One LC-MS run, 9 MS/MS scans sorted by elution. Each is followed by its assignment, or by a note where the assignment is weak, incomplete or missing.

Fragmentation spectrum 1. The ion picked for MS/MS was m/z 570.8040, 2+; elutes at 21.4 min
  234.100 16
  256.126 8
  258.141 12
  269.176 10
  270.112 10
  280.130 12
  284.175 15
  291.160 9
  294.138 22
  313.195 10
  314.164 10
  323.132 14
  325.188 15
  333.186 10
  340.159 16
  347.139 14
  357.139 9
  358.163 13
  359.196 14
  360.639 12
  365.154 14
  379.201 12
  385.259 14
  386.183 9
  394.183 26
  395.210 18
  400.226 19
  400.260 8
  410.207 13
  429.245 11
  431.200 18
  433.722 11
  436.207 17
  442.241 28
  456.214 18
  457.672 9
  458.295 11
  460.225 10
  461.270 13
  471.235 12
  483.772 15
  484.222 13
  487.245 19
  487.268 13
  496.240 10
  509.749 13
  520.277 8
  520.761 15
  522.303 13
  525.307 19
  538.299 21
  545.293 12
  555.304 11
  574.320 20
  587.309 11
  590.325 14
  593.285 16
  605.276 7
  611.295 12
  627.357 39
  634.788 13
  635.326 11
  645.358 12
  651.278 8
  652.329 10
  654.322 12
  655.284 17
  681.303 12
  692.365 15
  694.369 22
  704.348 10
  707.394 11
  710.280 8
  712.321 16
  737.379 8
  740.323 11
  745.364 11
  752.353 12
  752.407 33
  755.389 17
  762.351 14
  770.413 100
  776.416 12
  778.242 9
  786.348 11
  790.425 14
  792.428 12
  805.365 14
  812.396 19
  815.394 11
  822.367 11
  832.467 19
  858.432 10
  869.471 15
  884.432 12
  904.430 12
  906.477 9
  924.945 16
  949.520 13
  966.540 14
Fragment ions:
y2+ 284.175
y4+ 442.241
y8+ 869.471
y9+ 966.540
y9++ 483.772
b8+ 770.413
y6-NH3+ 654.322
y9-NH3+ 949.520
b8-H2O+ 752.407
Top candidate: SSPVVTQASHK
Estimated confidence: confident
Matched intensity: 17% | Cleavages seen: 5 of 10 | Order not shown by the fragments: V4-Q7, H10-K11

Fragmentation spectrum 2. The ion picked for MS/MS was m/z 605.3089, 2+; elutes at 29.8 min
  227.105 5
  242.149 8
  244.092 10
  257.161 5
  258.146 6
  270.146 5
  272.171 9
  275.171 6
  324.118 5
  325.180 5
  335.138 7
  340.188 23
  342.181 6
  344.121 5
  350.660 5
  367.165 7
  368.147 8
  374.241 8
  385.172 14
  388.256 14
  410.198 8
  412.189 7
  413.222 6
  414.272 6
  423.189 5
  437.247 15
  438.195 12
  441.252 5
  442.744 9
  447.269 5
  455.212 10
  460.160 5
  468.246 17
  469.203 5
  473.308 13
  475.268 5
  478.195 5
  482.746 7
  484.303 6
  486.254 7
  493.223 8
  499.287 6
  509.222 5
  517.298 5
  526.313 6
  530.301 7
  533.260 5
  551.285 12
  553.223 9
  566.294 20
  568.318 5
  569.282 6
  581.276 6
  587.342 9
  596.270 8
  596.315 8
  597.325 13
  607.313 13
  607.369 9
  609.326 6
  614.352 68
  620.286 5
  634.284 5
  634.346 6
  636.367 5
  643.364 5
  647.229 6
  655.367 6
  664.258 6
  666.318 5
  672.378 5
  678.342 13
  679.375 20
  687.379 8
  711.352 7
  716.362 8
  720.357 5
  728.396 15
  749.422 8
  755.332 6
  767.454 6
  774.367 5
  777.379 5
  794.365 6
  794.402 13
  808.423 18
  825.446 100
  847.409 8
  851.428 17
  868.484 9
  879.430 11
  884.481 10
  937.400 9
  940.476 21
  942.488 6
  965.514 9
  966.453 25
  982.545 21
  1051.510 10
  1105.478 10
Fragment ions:
y2+ 275.171
y3+ 388.256
y4+ 517.298
y5+ 614.352
y6+ 728.396
y7+ 825.446
y7++ 413.222
y8+ 940.476
b2+ 270.146
b3+ 385.172
b5+ 596.270
y2-H2O+ 257.161
y2-NH3+ 258.146
y4-H2O+ 499.287
y5-NH3+ 597.325
y7-NH3+ 808.423
y9-NH3+ 1051.510
b3-H2O+ 367.165
b3-NH3+ 368.147
a2+ 242.149
PEL internal 340.188
PELQ internal 468.246
PNPEL internal 551.285
Top candidate: (+42.01)-VQDPNPELQK
Estimated confidence: probable
Matched intensity: 39% | Cleavages seen: 7 of 9 | Order not shown by the fragments: V1-Q2, Q9-K10

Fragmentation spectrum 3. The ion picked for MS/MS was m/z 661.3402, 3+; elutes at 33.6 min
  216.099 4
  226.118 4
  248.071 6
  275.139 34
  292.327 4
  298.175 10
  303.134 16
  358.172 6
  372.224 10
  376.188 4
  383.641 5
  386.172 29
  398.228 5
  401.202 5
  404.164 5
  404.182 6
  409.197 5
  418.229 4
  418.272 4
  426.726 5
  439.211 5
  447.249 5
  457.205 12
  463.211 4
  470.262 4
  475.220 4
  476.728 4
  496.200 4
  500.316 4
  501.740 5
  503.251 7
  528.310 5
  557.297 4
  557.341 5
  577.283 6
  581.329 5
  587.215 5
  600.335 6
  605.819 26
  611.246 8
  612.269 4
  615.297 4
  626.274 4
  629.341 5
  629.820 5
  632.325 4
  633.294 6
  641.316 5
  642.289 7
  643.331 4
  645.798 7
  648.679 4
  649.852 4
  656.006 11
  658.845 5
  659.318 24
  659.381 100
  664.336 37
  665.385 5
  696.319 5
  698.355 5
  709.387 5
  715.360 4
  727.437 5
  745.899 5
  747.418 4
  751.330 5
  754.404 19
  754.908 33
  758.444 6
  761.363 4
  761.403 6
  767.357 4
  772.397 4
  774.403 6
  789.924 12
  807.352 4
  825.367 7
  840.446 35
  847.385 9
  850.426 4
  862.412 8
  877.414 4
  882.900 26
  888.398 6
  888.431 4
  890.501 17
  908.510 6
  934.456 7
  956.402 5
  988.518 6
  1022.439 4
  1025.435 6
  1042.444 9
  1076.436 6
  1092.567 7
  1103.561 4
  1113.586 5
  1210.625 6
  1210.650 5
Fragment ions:
y7+ 888.431
y9+ 1113.586
y9++ 557.297
y10+ 1210.625
y10++ 605.819
y13++ 754.404
y14++ 789.924
y15++ 840.446
b2+ 303.134
b3+ 404.182
b4+ 475.220
b3-H2O+ 386.172
b4-H2O+ 457.205
a2+ 275.139
a3+ 376.188
PVT internal 298.175
PPKEEK internal 709.387
y13++ M+1 754.908
Top candidate: (+26.02)-EFTAPVTPPKEEKPEEK
Estimated confidence: possible

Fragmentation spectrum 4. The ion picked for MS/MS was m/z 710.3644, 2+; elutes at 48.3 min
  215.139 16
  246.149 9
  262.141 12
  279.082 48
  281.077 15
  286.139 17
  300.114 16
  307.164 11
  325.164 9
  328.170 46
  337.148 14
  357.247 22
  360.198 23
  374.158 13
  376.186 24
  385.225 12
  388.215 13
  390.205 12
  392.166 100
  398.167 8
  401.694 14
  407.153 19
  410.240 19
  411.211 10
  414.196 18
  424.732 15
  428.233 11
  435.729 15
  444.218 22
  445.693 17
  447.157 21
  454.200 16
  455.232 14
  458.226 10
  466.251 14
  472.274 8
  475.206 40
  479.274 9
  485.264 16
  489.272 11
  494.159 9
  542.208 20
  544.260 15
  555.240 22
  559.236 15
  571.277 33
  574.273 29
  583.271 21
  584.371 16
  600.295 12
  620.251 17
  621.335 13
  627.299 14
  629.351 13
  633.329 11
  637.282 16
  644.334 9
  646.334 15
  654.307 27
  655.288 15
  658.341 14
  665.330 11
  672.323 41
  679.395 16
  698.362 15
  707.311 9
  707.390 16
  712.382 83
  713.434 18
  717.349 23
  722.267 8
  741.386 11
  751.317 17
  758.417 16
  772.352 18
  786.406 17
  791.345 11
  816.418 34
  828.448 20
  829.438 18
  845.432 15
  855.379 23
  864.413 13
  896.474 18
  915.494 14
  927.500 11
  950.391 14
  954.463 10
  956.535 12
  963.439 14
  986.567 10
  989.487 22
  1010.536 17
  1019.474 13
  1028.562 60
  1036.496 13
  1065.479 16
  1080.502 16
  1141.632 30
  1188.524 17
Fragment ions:
y3+ 357.247
y5+ 584.371
y7+ 828.448
y8+ 927.500
y9+ 1028.562
y10+ 1141.632
b2+ 279.082
b3+ 392.166
b6+ 707.311
b8+ 950.391
y9-H2O+ 1010.536
b3-CH4SO+ 328.170
b3-H2O+ 374.158
b4-H2O+ 475.206
b5-H2O+ 574.273
b7-CH4SO+ 772.352
Top candidate: M(+15.99)MLTVDENLKPL
Estimated confidence: possible
Not ruled out: MM(+15.99)LTVDENLKPL, possible

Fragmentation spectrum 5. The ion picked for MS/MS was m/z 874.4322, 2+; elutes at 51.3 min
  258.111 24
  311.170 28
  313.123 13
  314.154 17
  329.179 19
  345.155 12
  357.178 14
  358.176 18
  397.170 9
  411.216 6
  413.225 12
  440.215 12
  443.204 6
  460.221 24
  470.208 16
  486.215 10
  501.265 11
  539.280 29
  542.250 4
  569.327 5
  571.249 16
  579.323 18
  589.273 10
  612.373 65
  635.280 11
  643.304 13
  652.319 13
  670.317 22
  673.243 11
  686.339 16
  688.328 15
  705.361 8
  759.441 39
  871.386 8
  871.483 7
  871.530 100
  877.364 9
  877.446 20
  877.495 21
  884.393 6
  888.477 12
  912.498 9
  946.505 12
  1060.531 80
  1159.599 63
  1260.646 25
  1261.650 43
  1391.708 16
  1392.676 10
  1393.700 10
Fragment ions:
y6+ 612.373
y7+ 759.441
y8+ 888.477
y10+ 1060.531
y11+ 1159.599
y12+ 1260.646
y13+ 1391.708
b3+ 258.111
b4+ 357.178
b6+ 589.273
b7+ 688.328
b5-H2O+ 470.208
b6-H2O+ 571.249
b7-H2O+ 670.317
Top candidate: EGAVMTVN(+0.98)GEFPGPTIK
Estimated confidence: probable
Matched intensity: 42% | Cleavages seen: 8 of 16 | Order not shown by the fragments: E1-A3, N8-G9, P12-K17

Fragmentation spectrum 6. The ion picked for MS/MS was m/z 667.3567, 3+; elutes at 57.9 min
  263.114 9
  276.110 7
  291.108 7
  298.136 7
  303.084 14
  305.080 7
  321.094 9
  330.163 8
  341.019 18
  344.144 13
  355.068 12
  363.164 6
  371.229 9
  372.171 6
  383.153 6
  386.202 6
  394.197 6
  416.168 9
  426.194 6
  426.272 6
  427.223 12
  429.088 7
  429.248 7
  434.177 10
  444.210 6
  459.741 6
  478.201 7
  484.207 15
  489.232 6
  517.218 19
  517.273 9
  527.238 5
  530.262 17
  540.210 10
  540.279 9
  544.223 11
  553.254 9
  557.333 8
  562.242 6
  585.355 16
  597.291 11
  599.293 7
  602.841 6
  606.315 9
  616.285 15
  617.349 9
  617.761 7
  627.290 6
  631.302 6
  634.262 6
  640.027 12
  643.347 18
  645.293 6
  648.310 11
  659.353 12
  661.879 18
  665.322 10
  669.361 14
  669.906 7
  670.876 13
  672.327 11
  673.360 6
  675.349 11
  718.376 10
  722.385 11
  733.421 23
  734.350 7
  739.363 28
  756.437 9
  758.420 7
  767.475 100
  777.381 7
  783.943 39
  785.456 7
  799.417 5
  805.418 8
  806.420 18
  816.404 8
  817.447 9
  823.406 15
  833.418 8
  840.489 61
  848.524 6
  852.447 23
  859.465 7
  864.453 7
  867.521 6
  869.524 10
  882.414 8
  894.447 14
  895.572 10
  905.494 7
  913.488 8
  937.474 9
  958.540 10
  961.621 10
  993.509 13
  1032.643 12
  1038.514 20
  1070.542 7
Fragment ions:
y5+ 557.333
y7+ 767.475
y8+ 895.572
y13++ 733.421
y14++ 783.943
y15++ 840.489
b2+ 321.094
b3+ 434.177
y16-NH3++ 905.494
b2-H2O+ 303.084
b3-H2O+ 416.168
b4-H2O+ 517.218
b5-H2O+ 616.285
b14-H2O++ 806.420
VDE internal 344.144
KPLS internal 426.272
Top candidate: (+42.01)-MM(+15.99)LTVDENLKPLSVPVR
Estimated confidence: unlikely
Not ruled out: (+42.01)-M(+15.99)MLTVDENLKPLSVPVR, unlikely

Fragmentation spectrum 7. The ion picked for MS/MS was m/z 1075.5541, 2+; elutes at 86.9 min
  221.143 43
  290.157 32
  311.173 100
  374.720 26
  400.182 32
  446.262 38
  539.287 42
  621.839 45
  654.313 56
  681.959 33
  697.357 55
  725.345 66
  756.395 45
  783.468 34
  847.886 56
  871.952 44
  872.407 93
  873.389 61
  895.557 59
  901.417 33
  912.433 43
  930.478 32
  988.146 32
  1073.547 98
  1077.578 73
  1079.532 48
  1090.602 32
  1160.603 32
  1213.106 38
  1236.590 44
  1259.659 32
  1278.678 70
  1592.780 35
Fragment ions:
y4+ 446.262
y11+ 1278.678
b3+ 311.173
b5+ 539.287
b6+ 654.313
b7+ 725.345
b8+ 872.407
a7+ 697.357
GNLD internal 400.182
Top candidate: (+26.02)-LGNLDDAFSLYEQVIAVEK
Estimated confidence: possible

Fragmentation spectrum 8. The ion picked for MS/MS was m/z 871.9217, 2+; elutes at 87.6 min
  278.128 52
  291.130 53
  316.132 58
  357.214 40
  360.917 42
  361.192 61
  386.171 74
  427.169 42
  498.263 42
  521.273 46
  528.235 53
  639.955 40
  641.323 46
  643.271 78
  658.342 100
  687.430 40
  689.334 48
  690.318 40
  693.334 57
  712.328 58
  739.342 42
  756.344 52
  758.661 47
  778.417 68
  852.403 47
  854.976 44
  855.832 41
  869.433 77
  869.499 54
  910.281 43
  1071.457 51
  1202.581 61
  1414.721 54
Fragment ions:
y3+ 386.171
y6+ 689.334
b7+ 643.271
b8+ 756.344
b9+ 869.433
b15+ 1414.721
b9-NH3+ 852.403
Top candidate: DLGADNGLIGQFGVGFY
Estimated confidence: likely

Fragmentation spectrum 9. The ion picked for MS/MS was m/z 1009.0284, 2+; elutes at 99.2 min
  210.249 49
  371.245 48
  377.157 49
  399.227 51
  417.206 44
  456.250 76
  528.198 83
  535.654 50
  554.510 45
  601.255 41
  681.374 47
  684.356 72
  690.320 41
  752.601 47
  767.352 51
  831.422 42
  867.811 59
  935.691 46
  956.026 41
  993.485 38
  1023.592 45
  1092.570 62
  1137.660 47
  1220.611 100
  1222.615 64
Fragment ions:
y9+ 993.485
y10+ 1092.570
y12+ 1220.611
b4+ 399.227
b7+ 684.356
b12+ 1137.660
Top candidate: DIIGVDAIGAVIEDLGFN(+0.98)GK
Estimated confidence: possible

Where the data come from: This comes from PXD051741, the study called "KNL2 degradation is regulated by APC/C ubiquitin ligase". Sample species: Arabidopsis thaliana. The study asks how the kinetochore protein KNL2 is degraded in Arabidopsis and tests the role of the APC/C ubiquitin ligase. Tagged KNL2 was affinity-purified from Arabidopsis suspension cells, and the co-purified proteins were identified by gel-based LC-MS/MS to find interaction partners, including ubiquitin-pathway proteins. Sample conditions: extract: IgG bead affinity purification, in-gel tryptic digest. Protease: trypsin. The experiment used maXis as its mass spectrometer.